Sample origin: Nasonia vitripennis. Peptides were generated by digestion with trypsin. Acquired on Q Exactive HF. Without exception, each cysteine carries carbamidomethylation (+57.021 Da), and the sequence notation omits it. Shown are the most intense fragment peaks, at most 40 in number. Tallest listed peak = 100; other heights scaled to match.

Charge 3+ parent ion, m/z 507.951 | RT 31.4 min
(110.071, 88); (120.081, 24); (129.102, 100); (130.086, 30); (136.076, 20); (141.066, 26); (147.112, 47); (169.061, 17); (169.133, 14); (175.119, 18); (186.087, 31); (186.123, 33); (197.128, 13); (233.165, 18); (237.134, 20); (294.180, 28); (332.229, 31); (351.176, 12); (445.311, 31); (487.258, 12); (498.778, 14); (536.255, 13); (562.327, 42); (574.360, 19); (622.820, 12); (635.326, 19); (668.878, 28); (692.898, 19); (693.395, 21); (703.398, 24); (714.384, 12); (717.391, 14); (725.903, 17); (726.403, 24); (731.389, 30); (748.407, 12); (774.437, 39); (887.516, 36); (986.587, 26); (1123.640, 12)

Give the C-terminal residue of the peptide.
K, that is, lysine.

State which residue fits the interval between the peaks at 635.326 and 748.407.
For a gap of 113.081, the match is leucine or isoleucine (L/I), with residue mass 113.084.

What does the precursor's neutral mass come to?
(m/z − 1.00728) × 3 = 1520.831 Da.

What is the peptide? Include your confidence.
  ANNVHVLAEEIGKK: 99%

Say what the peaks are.
147.112 (y1) | 332.229 (y3) | 445.311 (y4) | 574.360 (y5) | 703.398 (y6) | 774.437 (y7) | 887.516 (y8) | 986.587 (y9) | 1123.640 (y10) | 562.327 (y10²⁺) | 668.878 (y12²⁺) | 725.903 (y13²⁺) | 186.087 (b2) | 536.255 (b5) | 635.326 (b6) | 748.407 (b7) | 129.102 (y1-H2O) | 130.086 (y1-NH3) | 717.391 (y13-NH3²⁺) | 169.061 (b2-NH3) | 731.389 (b7-NH3) | 186.123 (internal-GK) | 237.134 (internal-VH) | 351.176 (internal-NVH) | 110.071 (imm(H)) | 726.403 (y13²⁺ iso1)

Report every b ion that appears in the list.
b2, b5, b6 and b7.

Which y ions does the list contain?
y1, y3, y4, y5, y6, y7, y8, y9, y10, y12 and y13.

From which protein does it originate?
RNA-binding protein Luc7-like 2 (A0A7M7G6N2), residues 123 to 136; number of other genes with the same peptide: 2.